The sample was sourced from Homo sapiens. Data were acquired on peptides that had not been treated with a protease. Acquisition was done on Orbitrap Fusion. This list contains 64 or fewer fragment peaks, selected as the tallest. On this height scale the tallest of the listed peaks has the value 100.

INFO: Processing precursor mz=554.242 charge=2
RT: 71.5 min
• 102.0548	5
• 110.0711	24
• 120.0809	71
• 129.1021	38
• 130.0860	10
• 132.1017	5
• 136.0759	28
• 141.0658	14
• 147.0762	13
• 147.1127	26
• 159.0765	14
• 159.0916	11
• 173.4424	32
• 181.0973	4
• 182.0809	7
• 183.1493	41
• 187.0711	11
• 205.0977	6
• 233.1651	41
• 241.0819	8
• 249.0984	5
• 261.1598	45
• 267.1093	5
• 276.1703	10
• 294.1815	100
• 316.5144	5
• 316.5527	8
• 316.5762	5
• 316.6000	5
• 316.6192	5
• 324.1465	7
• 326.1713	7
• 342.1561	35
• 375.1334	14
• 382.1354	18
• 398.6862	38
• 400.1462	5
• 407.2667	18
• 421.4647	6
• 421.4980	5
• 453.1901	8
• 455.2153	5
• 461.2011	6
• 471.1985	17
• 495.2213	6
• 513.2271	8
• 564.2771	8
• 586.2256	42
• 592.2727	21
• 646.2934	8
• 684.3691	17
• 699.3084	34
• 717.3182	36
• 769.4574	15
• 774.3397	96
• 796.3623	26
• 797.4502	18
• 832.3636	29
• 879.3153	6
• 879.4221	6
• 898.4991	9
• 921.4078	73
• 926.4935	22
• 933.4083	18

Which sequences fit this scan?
{"[Gln->pyro-Glu]-QEAPIDEHW": "99%"}

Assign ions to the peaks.
102.0548  E immonium
110.0711  H immonium
159.0916  W immonium
205.0977  y1
241.0819  b2
324.1465  y2-H2O
342.1561  y2
398.6862  y6++
453.1901  y3-H2O
471.1985  y3
586.2256  y4
699.3084  y5
796.3623  y6

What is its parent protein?
Guanidinoacetate N-methyltransferase (GAMT, Q14353), residues 79 to 87.

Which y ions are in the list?
y1, y2, y3, y4, y5 and y6.

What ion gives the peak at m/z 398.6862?
m/z 398.6862, ion y6++, the last 6 residues (PIDEHW), charge 2+.

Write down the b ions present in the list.
b2.